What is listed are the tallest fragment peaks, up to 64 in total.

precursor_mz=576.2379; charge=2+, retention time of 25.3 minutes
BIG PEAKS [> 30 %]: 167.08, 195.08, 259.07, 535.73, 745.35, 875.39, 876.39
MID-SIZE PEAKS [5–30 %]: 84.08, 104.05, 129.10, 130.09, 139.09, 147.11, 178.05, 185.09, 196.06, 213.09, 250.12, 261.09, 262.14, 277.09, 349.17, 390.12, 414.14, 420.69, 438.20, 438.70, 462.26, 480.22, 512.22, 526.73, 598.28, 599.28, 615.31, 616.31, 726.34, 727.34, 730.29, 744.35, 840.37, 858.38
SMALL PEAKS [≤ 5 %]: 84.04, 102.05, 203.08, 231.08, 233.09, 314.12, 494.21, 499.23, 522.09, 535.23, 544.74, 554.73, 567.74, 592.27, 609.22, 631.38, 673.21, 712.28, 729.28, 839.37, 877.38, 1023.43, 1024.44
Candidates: {"EM(+15.99)MEH(+15.99)LSDK": "99%"}
Molecular formula: C45H74N12O19S2 | Bond coverage: 7 of 8 | Species: Arabidopsis thaliana | Observed mass: 1150.461 Da
Annotation:
imm E-H2O 84.04
imm K-NH3 84.08
a1+ 102.05
imm M 104.05
y1-H2O+ 129.10
y1-NH3+ 130.09
y1+ 147.11
b2-CH4SO+ 213.09
b2-H2O+ 259.07
y2+ 262.14
b2+ 277.09
y3+ 349.17
b3-H2O+ 390.12
int MEH(+15.99) 414.14
y7++ 438.20
y4+ 462.26
y5-NH3+ 598.28
y5+ 615.31
y6-H2O+ 726.34
y6+ 744.35
y7+ 875.39

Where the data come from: The sample comes from Arabidopsis thaliana. The sample: genotype: DCS2 overexpression (YFP tag); treatment: immunoprecipitation bait DCS2 (YFP tag). The protease used was trypsin. Instrument: Orbitrap Fusion; fragmentation: HCD.